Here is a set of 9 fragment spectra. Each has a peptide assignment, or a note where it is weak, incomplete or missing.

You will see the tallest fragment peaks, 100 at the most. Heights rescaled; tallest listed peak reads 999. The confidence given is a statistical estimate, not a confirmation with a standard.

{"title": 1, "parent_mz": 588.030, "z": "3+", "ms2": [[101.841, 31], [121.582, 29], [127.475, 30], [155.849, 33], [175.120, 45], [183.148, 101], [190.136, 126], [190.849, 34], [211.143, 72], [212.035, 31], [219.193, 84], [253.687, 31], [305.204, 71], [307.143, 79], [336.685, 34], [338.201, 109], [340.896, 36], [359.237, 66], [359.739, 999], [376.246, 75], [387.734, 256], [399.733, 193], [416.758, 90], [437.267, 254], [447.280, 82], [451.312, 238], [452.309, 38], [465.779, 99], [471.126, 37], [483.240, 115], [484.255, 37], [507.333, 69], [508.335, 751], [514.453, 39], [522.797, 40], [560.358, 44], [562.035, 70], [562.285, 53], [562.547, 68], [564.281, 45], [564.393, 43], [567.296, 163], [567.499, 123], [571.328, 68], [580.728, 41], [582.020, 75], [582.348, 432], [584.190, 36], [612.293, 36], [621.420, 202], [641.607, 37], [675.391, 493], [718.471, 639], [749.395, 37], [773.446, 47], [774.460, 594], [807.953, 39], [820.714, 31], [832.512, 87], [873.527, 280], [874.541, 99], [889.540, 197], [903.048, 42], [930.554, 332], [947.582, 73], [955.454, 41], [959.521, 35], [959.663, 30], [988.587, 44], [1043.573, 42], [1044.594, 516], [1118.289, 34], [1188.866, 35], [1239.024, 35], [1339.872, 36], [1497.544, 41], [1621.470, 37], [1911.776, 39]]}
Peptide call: [+304.2054]-AAIDVVGNPLGK[+304.2054]
Est. probability: 0.99
Assignments: 183.148 -> internal PL-CO, 211.143 -> internal PL, 359.739 -> y4++, 376.246 -> b1+, 416.758 -> y5++, 447.280 -> b2+, 451.312 -> y1+, 508.335 -> y2+, 582.020 -> prec-H2O+++, 582.348 -> prec-NH3+++, 621.420 -> y3+, 675.391 -> b4+, 718.471 -> y4+, 774.460 -> b5+, 832.512 -> y5+, 873.527 -> b6+, 889.540 -> y6+, 930.554 -> b7+, 1044.594 -> b8+

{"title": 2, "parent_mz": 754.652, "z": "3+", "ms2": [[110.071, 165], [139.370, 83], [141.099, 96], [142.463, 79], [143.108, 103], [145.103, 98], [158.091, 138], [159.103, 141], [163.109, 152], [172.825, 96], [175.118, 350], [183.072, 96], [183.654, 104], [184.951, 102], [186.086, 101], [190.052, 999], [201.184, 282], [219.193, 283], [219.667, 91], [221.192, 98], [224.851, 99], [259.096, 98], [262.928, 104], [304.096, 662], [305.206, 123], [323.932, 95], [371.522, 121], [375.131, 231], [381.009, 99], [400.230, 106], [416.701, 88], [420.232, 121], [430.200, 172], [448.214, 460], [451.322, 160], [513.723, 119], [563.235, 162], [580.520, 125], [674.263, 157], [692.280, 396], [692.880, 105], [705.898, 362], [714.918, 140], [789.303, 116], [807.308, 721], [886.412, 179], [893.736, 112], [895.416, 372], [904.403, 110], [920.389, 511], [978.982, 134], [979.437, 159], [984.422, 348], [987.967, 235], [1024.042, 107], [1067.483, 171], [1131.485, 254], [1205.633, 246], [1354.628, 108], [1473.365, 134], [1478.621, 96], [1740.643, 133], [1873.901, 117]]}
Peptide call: [+42.0106]-M[+15.9949]NAPERAS[+79.9663]SFLLDEDSGER
Est. probability: 0.85
Also possible: [+42.0106]-M[+15.9949]NAPERASS[+79.9663]FLLDEDSGER (0.10)
The peaks do not settle the modification site.
Assignments (top candidate): 158.091 -> y1-NH3+, 175.118 -> y1+, 186.086 -> internal NA, 190.052 -> b1+, 304.096 -> b2+, 375.131 -> b3+, 430.200 -> y4-H2O+, 448.214 -> y4+, 563.235 -> y5+, 692.280 -> y6+, 789.303 -> y7-H2O+, 807.308 -> y7+, 895.416 -> y16-H3PO4++, 920.389 -> y8+, 984.422 -> b9-H3PO4+, 1131.485 -> b10-H3PO4+

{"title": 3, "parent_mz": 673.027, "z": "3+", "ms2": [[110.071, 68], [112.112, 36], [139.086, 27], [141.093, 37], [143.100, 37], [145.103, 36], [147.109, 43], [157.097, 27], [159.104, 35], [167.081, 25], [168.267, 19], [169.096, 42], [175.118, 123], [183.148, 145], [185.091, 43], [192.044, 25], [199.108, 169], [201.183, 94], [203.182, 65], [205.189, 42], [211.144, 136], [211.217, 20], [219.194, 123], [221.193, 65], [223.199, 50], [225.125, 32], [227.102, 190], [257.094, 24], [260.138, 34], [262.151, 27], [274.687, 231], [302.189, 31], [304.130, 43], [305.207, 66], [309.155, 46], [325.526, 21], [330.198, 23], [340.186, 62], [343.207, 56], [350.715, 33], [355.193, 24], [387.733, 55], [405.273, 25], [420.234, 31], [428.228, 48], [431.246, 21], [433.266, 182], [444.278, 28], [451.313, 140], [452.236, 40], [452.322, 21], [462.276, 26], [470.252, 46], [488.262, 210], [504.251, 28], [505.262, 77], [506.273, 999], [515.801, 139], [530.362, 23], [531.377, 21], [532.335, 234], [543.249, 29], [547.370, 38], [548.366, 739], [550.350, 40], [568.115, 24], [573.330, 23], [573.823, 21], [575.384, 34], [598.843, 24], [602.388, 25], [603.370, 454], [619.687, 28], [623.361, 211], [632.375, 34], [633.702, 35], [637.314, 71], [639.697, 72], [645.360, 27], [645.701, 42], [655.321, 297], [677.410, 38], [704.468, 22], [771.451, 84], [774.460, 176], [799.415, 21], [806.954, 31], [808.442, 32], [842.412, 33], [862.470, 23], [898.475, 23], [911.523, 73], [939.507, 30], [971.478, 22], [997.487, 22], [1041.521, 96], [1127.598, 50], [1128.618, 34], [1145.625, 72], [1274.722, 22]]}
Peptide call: [+304.2054]-QVAPAAS[+79.9663]FSPEPK[+304.2054]
Est. probability: 0.70
Also possible: [+304.2054]-QVAPAASFS[+79.9663]PEPK[+304.2054] (0.30)
The peaks do not settle the modification site.
Assignments (top candidate): 274.687 -> y2++, 305.207 -> tag ion, 330.198 -> y3-H2O++, 387.733 -> y4++, 405.273 -> a1+, 431.246 -> y5++, 433.266 -> b1+, 451.313 -> y1+, 532.335 -> b2+, 548.366 -> y2+, 575.384 -> a3+, 603.370 -> b3+, 677.410 -> y3+, 771.451 -> b5+, 774.460 -> y4+, 911.523 -> b7-H3PO4+, 1145.625 -> b9-H3PO4+

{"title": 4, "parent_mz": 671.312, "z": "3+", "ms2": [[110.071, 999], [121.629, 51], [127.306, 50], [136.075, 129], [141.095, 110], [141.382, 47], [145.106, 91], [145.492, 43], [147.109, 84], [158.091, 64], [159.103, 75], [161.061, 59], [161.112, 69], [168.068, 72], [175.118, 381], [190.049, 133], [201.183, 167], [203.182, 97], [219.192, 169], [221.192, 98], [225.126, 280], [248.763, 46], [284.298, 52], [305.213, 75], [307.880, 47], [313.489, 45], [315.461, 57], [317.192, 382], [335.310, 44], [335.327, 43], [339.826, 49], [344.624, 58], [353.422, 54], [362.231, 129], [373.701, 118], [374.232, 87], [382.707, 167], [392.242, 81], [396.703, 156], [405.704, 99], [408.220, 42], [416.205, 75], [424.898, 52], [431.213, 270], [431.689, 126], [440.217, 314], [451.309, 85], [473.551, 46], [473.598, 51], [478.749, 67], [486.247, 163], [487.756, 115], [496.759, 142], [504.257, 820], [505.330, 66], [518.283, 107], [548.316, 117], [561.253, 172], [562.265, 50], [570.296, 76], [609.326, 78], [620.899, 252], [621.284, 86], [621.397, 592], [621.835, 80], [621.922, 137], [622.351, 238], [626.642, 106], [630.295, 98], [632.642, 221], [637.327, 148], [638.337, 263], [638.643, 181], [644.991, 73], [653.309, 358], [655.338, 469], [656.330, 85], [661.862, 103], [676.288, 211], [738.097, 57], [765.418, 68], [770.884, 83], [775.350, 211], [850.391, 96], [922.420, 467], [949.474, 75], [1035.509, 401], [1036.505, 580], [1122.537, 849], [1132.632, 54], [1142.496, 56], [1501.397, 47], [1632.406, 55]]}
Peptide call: [+304.2054]-GSS[+79.9663]HHSLFVDEDAAR
Est. probability: 0.75
Also possible: [+304.2054]-GS[+79.9663]SHHSLFVDEDAAR (0.25)
The peaks do not settle the modification site.
Assignments (top candidate): 110.071 -> H immonium, 158.091 -> y1-NH3+, 159.103 -> y3++, 175.118 -> y1+, 305.213 -> tag ion, 317.192 -> y3+, 362.231 -> b1+, 396.703 -> b5-H3PO4++, 440.217 -> b6-H3PO4++, 496.759 -> b7-H3PO4++, 518.283 -> b3-H3PO4+, 561.253 -> y5+, 570.296 -> b8-H3PO4++, 621.284 -> y11-H2O++, 630.295 -> y11++, 638.643 -> prec-H3PO4+++, 655.338 -> b4-H3PO4+, 676.288 -> y6+, 775.350 -> y7+, 922.420 -> y8+, 1035.509 -> y9+, 1122.537 -> y10+

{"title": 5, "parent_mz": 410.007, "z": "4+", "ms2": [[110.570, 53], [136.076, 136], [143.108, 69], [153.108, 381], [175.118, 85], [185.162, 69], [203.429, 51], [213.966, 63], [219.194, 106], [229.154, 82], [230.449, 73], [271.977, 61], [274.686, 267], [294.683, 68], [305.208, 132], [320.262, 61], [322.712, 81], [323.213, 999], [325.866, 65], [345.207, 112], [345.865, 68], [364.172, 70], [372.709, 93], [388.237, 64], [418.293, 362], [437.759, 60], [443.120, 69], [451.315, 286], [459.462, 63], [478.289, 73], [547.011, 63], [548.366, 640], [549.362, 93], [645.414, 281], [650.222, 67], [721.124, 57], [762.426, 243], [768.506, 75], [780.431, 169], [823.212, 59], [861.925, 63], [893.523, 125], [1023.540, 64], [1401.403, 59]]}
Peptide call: [+304.2054]-ITSSSLVPPK[+304.2054]
Est. probability: 0.99
Assignments: 274.686 -> y2++, 305.208 -> tag ion, 323.213 -> y3++, 418.293 -> b1+, 451.315 -> y1+, 548.366 -> y2+, 645.414 -> y3+, 762.426 -> b5-H2O+, 780.431 -> b5+, 893.523 -> b6+

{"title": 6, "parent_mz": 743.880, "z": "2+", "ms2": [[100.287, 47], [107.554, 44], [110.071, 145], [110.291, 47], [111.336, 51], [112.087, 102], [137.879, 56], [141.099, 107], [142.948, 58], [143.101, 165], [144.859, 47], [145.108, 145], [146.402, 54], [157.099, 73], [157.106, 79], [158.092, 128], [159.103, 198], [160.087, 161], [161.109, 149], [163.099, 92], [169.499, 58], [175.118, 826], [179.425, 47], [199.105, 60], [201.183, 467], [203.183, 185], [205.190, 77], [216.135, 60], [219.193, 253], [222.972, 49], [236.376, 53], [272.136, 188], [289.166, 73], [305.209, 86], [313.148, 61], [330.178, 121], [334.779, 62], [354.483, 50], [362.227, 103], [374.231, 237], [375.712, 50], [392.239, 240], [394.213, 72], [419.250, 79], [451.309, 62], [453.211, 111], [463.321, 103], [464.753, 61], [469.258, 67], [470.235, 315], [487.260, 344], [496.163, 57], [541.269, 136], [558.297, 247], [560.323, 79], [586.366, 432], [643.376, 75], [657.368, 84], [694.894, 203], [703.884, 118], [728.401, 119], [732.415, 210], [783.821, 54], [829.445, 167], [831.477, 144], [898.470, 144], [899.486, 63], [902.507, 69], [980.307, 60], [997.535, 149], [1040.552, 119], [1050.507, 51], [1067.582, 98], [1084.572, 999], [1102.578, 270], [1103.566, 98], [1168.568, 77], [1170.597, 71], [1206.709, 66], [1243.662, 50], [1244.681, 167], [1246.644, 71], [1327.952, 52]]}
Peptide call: [+304.2054]-SVS[+79.9663]TAVAPTNR
Est. probability: 0.98
Assignments: 112.087 -> R-NH3 immonium, 157.106 -> y1-H2O+, 158.092 -> y1-NH3+, 175.118 -> y1+, 272.136 -> y2-NH3+, 289.166 -> y2+, 305.209 -> tag ion, 313.148 -> internal PTN, 392.239 -> b1+, 463.321 -> a2+, 470.235 -> y4-NH3+, 487.260 -> y4+, 541.269 -> y5-NH3+, 558.297 -> y5+, 560.323 -> b3-H3PO4+, 657.368 -> y6+, 694.894 -> prec-H3PO4++, 728.401 -> y7+, 732.415 -> b5-H3PO4+, 829.445 -> y8+, 831.477 -> b6-H3PO4+, 898.470 -> y9-H3PO4+, 902.507 -> b7-H3PO4+, 997.535 -> y10-H3PO4+

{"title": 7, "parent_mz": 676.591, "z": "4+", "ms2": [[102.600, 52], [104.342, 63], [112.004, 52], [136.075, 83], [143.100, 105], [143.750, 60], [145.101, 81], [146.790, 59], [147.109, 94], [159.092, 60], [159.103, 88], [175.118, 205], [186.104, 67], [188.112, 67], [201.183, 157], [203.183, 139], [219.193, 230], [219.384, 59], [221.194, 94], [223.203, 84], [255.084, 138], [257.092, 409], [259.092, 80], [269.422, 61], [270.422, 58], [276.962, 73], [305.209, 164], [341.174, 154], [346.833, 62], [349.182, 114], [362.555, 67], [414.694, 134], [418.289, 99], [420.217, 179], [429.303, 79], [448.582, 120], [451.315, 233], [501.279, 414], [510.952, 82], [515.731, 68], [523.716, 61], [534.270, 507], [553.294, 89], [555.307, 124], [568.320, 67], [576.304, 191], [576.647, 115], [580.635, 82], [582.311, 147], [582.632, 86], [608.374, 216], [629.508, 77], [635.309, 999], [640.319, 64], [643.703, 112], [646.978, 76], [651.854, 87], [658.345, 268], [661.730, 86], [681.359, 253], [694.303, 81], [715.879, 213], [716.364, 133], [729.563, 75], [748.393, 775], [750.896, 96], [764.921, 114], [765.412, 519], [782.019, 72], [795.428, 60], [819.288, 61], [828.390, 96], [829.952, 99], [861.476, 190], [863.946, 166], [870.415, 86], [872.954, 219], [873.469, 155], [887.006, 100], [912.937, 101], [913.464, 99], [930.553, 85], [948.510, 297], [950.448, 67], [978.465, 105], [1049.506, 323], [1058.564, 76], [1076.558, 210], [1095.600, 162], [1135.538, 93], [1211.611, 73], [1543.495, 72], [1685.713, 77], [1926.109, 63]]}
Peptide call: [+304.2054]-NDFM[+15.9949]TK[+304.2054]S[+79.9663]VQSILTNASSR
Est. probability: 0.85
Also possible: [+304.2054]-NDFM[+15.9949]T[+79.9663]K[+304.2054]SVQSILTNASSR (0.15)
The peaks do not settle the modification site.
Assignments (top candidate): 175.118 -> y1+, 305.209 -> tag ion, 349.182 -> y3+, 420.217 -> y4+, 534.270 -> y5+, 635.309 -> y6+, 681.359 -> b3+, 715.879 -> b7-H3PO4++, 748.393 -> y7+, 765.412 -> b8-H3PO4++, 828.390 -> b4+, 861.476 -> y8+, 872.954 -> b10-H3PO4++, 912.937 -> b10-H2O++, 948.510 -> y9+, 1058.564 -> y10-H2O+, 1076.558 -> y10+

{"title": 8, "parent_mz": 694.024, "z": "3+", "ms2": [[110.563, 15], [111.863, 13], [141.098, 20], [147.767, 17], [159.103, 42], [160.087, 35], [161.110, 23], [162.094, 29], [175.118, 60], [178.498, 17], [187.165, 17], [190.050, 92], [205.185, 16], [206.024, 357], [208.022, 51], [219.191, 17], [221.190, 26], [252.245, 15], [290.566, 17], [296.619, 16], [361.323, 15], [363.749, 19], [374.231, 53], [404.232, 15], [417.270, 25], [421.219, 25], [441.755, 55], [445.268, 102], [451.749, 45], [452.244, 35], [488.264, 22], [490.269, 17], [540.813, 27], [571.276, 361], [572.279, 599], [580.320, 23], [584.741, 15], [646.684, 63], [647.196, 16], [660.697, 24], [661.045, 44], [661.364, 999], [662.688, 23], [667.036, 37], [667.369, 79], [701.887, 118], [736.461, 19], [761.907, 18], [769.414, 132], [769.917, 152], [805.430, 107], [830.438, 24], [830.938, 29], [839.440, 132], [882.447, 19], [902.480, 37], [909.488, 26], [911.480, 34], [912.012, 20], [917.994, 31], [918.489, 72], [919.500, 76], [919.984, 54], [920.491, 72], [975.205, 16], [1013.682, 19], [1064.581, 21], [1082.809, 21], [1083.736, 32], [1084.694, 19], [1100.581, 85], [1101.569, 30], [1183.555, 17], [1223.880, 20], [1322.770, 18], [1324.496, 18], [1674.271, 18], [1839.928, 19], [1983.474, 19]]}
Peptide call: [+304.2054]-S[+79.9663]APPSRPTPPAGPPPNR
Est. probability: 0.90
Assignments: 175.118 -> y1+, 441.755 -> b6-H3PO4++, 445.268 -> b2-H3PO4+, 451.749 -> y9++, 540.813 -> b8-H3PO4++, 580.320 -> y5+, 661.364 -> prec-H3PO4+++, 701.887 -> b12-H3PO4++, 769.414 -> y15++, 769.917 -> y15++ isotope, 805.430 -> y8+, 902.480 -> y9+, 1100.581 -> y11+

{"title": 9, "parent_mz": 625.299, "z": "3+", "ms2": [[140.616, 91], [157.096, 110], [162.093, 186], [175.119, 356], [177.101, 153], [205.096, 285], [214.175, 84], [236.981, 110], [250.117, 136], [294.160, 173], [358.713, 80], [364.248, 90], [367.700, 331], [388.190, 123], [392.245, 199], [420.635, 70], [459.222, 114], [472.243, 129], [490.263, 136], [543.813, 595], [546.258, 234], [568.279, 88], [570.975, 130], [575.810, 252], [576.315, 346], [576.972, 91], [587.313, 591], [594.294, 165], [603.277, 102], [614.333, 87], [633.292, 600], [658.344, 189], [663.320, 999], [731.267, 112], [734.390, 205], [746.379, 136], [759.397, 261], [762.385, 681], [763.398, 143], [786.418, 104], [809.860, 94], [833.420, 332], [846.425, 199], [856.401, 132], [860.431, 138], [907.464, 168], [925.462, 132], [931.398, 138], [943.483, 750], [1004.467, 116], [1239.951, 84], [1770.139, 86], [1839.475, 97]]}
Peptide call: [+304.2054]-SSDS[+79.9663]VAPSTAPTVDR
Est. probability: 0.95
Assignments: 175.119 -> y1+, 294.160 -> y5++, 364.248 -> a1+, 392.245 -> b1+, 472.243 -> y9++, 490.263 -> y4+, 587.313 -> y5+, 594.294 -> b3+, 658.344 -> y6+, 663.320 -> b4-H3PO4+, 759.397 -> y7+, 762.385 -> b5-H3PO4+, 833.420 -> b6-H3PO4+, 846.425 -> y8+, 925.462 -> y9-H2O+, 931.398 -> b6+, 943.483 -> y9+

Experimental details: Sample: Phaeodactylum tricornutum. Proteins were cut into peptides with trypsin. Recorded on LTQ Orbitrap Velos.